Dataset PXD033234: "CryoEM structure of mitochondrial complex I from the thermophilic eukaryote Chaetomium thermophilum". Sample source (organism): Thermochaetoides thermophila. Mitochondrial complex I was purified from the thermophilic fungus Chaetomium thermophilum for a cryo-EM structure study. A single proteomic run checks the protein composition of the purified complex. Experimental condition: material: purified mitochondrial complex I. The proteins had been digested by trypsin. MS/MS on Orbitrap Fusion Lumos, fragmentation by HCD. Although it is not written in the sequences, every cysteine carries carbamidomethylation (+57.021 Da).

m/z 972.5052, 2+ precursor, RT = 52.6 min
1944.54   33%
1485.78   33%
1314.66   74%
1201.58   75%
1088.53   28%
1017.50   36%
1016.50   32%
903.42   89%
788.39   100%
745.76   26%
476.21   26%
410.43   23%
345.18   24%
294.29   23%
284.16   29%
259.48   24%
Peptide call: TVTASGLLNALDGLAAGEDR - fairly high
Mods: none | Molecular formula: C81H138N24O31 | Intensity explained: 68% | Backbone bonds with an ion: 6 of 19 | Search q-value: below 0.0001
Annotation: 284.16 -> b3-H2O; 476.21 -> y4; 788.39 -> y8; 903.42 -> y9; 1016.50 -> y10; 1017.50 -> y10 isotope; 1201.58 -> y12; 1314.66 -> y13